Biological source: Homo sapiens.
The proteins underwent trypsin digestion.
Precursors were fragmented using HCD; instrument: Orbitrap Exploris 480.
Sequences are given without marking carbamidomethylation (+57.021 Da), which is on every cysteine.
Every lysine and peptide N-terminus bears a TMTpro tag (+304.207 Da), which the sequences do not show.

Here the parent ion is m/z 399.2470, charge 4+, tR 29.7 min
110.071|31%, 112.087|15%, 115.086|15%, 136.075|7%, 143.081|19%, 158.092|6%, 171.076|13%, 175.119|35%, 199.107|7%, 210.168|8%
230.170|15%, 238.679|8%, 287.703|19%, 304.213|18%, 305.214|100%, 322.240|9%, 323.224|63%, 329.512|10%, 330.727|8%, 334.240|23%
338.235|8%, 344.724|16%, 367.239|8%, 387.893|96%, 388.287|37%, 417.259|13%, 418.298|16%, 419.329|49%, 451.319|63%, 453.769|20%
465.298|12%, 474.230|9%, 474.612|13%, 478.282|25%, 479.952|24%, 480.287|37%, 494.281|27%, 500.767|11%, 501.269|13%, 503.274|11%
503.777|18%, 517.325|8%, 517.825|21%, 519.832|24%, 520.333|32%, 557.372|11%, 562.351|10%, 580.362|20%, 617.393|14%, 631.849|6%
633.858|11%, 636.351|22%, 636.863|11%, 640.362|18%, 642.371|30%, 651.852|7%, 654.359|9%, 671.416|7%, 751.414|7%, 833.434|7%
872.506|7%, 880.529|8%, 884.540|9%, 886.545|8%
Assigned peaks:
- 451.319: y1
- 304.213: y2 2+
- 453.769: y5 2+
- 418.298: b1
- 287.703: b2 2+
- 344.724: b3 2+
- 494.281: b6 2+
- 557.372: b2-NH3
- 671.416: b3-NH3
- 112.087: R-NH3 immonium
- 305.214: cleaved tag
Interpretation: LRNPSDRK
Est. probability: 98%
Chemical formula: C56[13C]14H122N18[15N]4O19 | Backbone bonds with an ion: 5 of 7 | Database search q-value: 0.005 | Residues whose order the peaks leave open: P4-D6